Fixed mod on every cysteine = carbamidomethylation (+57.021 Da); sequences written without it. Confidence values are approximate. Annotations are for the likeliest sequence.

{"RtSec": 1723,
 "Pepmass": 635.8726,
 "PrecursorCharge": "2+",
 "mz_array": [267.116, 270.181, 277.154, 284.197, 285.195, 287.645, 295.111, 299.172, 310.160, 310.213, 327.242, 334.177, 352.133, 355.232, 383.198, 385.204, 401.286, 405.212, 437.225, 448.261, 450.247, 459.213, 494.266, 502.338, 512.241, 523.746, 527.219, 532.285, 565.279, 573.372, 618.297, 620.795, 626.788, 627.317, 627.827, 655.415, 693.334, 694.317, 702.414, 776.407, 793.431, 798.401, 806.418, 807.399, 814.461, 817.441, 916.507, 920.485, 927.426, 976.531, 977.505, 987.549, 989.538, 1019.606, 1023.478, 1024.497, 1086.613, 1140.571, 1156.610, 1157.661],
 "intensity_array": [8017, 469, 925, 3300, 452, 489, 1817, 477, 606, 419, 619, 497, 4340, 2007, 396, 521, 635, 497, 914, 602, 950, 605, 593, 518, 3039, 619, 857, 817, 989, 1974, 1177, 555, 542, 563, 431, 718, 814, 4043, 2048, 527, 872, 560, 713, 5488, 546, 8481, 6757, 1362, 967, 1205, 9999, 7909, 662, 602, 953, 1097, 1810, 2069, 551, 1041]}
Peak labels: 401.286 y3 +LLR; 502.338 y4 +T; 573.372 y5 +A; 702.414 y6 +E; 817.441 y7 +D; 916.507 y8 +V; 987.549 y9 +A; 1086.613 y10 +V; 1157.661 y11 +A; 284.197 b3 +LAV; 355.232 b4 +A; 450.247 y8-NH3++; 270.181 internal-VAV
Peptide call: LAVAVDEATLLR
Estimated confidence: 0.99
Mods: none
Calculated monoisotopic mass: 1269.7293 Da
Mass error: +1.1 ppm
Bond coverage: 9 of 11
Protein match: DUF6484 domain-containing protein (MXAN_1304, Q1DCR2)
Protein's organism: Myxococcus xanthus

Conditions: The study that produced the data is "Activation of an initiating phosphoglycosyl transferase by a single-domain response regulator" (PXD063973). The sample originates from Myxococcus xanthus DK 1622. Sample details: strain: DK1622 background; material: cells. The protease used was trypsin. MS/MS on Orbitrap Exploris 480, fragmentation by HCD.